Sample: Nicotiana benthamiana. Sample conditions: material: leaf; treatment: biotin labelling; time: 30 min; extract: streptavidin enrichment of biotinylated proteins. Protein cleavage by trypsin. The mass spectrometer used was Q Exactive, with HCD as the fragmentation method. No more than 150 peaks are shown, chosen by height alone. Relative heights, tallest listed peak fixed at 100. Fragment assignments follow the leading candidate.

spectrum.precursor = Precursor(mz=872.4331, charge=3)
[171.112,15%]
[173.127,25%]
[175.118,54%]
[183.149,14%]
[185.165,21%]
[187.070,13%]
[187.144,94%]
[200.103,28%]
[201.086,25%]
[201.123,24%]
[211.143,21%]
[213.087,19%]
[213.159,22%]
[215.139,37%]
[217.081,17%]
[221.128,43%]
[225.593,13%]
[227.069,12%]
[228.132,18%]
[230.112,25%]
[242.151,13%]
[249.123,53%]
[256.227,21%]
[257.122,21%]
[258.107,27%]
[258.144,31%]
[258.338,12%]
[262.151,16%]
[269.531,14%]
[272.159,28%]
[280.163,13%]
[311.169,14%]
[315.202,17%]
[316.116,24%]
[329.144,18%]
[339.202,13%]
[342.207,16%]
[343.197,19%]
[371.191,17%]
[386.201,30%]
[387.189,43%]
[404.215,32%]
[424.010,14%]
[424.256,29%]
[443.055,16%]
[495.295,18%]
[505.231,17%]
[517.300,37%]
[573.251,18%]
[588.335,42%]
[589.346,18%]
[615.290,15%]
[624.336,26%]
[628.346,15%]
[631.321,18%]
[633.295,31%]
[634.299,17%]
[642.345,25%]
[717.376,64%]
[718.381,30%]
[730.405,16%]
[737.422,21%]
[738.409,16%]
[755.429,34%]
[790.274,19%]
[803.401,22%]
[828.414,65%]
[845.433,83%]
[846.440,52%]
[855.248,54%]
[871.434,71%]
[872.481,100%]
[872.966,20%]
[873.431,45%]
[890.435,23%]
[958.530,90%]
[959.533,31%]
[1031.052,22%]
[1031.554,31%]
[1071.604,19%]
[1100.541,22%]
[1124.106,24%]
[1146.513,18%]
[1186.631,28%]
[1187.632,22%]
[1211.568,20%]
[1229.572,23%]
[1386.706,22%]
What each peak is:
- y3, 404.215
- y4, 517.300
- y5, 588.335
- y6, 717.376
- y7, 845.433
- y8, 958.530
- y9, 1071.604
- y10, 1186.631
- y12, 1386.706
- b2, 215.139
- b3, 272.159
- b4, 343.197
- b7, 642.345
- b8, 755.429
- b11, 1100.541
- b12, 1229.572
- y2-H2O, 258.144
- y3-H2O, 386.201
- y3-NH3, 387.189
- y7-NH3, 828.414
- b5-H2O, 424.256
- b6-H2O, 495.295
- b7-H2O, 624.336
- b8-H2O, 737.422
- b12-H2O, 1211.568
- a2, 187.144
- a4, 315.202
- internal-IG, 171.112
- internal-IS-CO, 173.127
- internal-AE, 201.086
- internal-IS, 201.123
- internal-SE, 217.081
- internal-GAV, 228.132
- internal-QE-CO, 230.112
- internal-LQ, 242.151
- internal-QE, 258.107
- internal-AED, 316.116
- internal-QEA, 329.144
- internal-LQE, 371.191
- y6 isotope, 718.381
- y7 isotope, 846.440
- y8 isotope, 959.533
- y10 isotope, 1187.632
Peptide matches:
- TIGAVAEISEEEAEDLLQEAIQEK (99%)
Modified residues: none | Elemental formula: C111H183N27O45 | Share of listed intensity explained: 55% | Bond coverage: 15 of 23 | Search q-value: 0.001 | Measured neutral mass: 2614.277 Da